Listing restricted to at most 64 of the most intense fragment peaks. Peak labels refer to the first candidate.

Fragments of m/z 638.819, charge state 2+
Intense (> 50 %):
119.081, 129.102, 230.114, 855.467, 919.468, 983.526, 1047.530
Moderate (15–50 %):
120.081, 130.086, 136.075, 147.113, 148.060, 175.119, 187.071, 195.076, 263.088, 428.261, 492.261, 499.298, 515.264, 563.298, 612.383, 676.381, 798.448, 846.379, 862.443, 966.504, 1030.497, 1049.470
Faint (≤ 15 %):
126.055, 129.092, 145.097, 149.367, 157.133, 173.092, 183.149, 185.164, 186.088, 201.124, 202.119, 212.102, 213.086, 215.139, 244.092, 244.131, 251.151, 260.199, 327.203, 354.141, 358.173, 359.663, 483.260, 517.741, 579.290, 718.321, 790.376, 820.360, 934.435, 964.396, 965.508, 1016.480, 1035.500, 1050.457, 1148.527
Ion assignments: y1 +R 175.119, y4 +GM(+15.99)L 492.261, y5 +A 563.298, y6 +L 676.381, y8 +GE 862.443, y9 +G 919.468, y10 +Q 1047.530, b2 +TQ 230.114, b3 +Q 358.173, y4-CH4SO 428.261, y5-CH4SO 499.298, y6-CH4SO 612.383, y8-CH4SO 798.448, y9-CH4SO 855.467, y10-CH4SO 983.526, y10-NH3 1030.497, y10-H2O++ 515.264, y11-H2O++ 579.290, b2-H2O 212.102, b2-NH3 213.086, a2 202.119, int GGE 244.092
Possible sequences:
- TQQGGELAGM(+15.99)LR (confident)
PTMs: oxidation on M10; Calculated monoisotopic mass: 1275.6241 Da; Share of listed intensity explained: 51%; Observed mass: 1275.623 Da

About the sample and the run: Metaproteomic survey of the coral holobiont in nine reef-building coral species sampled as apparently healthy colonies or colonies with Stony Coral Tissue Loss Disease (SCTLD), to find molecular traits of disease progression shared across species. The runs here cover six species. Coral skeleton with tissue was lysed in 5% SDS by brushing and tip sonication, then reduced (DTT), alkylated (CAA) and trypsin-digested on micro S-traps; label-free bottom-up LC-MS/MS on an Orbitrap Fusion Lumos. The sample: organism: Meandrina meandrites; material: coral nubbin (tissue with skeleton). Protein digestion was performed with trypsin. Instrument: Orbitrap Fusion Lumos.